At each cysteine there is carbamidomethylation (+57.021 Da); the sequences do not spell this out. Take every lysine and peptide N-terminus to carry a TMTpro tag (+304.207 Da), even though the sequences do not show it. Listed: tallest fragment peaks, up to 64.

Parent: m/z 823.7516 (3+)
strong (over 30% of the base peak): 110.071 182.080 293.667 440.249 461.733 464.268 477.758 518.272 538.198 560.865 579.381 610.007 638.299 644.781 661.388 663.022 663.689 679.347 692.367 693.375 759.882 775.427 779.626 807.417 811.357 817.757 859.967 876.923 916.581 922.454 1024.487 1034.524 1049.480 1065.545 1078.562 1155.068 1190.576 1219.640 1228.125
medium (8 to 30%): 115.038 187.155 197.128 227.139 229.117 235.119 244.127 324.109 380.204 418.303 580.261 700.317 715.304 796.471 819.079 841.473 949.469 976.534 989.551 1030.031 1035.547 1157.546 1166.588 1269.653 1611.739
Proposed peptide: LENNM[Oxidation]LMLPSVRPQDAGTY
Chance of being right: 99%
PTMs: oxidation on M5
Formula: C100[13C]7H174N26[15N]2O34S2
Mass error: -1.4 ppm
Bonds covered: 11 of 18
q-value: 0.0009
Protein's organism: Homo sapiens
Precursor neutral mass: 2468.233 Da
Termini: one end was not made by the enzyme
Marked peaks: {"182.080": "y1", "1190.576": "y11", "418.303": "b1", "661.388": "b3", "775.427": "b4", "922.454": "b5", "1035.547": "b6", "1166.588": "b7", "859.967": "b12^2+", "1030.031": "b15^2+", "1065.545": "b16^2+", "817.757": "precursor-H2O^3+"}

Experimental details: organism=Homo sapiens. Sample conditions: run type: fraction series; material: spinal cord tissue; extract: high-pH reversed-phase peptide fraction; fraction: 87. Digest: trypsin. Measured on Orbitrap Astral (HCD).